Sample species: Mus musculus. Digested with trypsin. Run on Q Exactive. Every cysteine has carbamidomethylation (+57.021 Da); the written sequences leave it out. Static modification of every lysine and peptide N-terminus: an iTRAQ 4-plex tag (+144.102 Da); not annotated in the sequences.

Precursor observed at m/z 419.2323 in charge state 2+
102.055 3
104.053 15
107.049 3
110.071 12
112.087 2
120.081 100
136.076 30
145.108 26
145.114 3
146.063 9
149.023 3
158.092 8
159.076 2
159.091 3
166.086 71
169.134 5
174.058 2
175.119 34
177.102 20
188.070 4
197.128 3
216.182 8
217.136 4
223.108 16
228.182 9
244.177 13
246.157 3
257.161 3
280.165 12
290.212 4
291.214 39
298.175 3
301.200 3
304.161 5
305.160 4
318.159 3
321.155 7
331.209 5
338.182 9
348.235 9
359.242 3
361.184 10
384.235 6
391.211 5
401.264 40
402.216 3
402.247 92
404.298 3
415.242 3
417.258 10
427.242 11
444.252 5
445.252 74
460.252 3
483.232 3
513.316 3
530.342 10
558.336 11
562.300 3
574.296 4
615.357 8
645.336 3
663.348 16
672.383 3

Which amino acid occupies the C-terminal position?
F, phenylalanine.

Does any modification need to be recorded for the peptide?
Negative.

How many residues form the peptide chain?
The peptide has 7 residues.

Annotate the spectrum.
y1 +F = 166.086, y2 +G = 223.108, b1 +V = 244.177, b2 +S = 331.209, b3 +N = 445.252, b4 +L = 558.336, b5 +G = 615.357, b6 +G = 672.383, b3-H2O = 427.242, a1 = 216.182, a3 = 417.258, a4 = 530.342, Imm-F = 120.081, tag ion = 145.108

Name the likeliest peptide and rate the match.
VSNLGGF (confidence 0.95)

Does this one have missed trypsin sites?
It has none.

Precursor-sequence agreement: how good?
Calculated m/z 419.2330 implies an error of -1.6 ppm.